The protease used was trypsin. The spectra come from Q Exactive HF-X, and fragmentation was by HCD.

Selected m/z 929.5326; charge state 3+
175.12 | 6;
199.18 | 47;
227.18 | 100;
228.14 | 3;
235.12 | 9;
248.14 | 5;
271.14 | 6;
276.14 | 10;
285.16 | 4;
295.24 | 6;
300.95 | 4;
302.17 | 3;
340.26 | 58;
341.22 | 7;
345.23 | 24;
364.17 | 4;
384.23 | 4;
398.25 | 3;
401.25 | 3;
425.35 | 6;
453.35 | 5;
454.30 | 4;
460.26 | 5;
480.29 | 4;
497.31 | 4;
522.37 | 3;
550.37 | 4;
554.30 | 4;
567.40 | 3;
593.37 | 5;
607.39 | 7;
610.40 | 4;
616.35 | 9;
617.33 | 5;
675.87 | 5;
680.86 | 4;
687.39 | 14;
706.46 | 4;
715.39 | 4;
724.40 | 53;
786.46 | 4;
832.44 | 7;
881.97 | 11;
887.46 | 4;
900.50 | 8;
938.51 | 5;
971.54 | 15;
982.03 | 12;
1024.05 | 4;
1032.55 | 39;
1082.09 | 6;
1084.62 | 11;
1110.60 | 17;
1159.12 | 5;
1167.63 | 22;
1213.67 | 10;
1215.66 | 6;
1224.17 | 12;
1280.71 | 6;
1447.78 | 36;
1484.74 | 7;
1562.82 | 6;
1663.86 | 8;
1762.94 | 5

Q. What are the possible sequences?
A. ILLLNGVTSIVTDPHEIANVAGVDGIR 99%

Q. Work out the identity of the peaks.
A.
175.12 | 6 [y1];
199.18 | 47 [a2];
227.18 | 100 [b2];
228.14 | 3 [?];
235.12 | 9 [int(PH)];
248.14 | 5 [?];
271.14 | 6 [int(NGV)];
276.14 | 10 [?];
285.16 | 4 [int(LNG)];
295.24 | 6 [?];
300.95 | 4 [?];
302.17 | 3 [int(TSI)];
340.26 | 58 [b3];
341.22 | 7 [int(LLN)];
345.23 | 24 [y3];
364.17 | 4 [int(PHE)];
384.23 | 4 [int(LNGV)];
398.25 | 3 [int(LLNG)];
401.25 | 3 [int(VTSI)];
425.35 | 6 [a4];
453.35 | 5 [b4];
454.30 | 4 [?];
460.26 | 5 [y4];
480.29 | 4 [?];
497.31 | 4 [?];
522.37 | 3 [?];
550.37 | 4 [b5-NH3];
554.30 | 4 [?];
567.40 | 3 [b5];
593.37 | 5 [?];
607.39 | 7 [b6-NH3];
610.40 | 4 [?];
616.35 | 9 [y6];
617.33 | 5 [?];
675.87 | 5 [y13++];
680.86 | 4 [?];
687.39 | 14 [y7];
706.46 | 4 [b7-NH3];
715.39 | 4 [y14-H2O++];
724.40 | 53 [y14++];
786.46 | 4 [y8];
832.44 | 7 [y16++];
881.97 | 11 [y17++];
887.46 | 4 [?];
900.50 | 8 [y9];
938.51 | 5 [y18++];
971.54 | 15 [y10];
982.03 | 12 [y19++];
1024.05 | 4 [y20-NH3++];
1032.55 | 39 [y20++];
1082.09 | 6 [y21++];
1084.62 | 11 [y11];
1110.60 | 17 [y22++];
1159.12 | 5 [y23-NH3++];
1167.63 | 22 [y23++];
1213.67 | 10 [y12];
1215.66 | 6 [y24-NH3++];
1224.17 | 12 [y24++];
1280.71 | 6 [y25++];
1447.78 | 36 [y14];
1484.74 | 7 [?];
1562.82 | 6 [y15];
1663.86 | 8 [y16];
1762.94 | 5 [y17]

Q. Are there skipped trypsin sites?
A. None.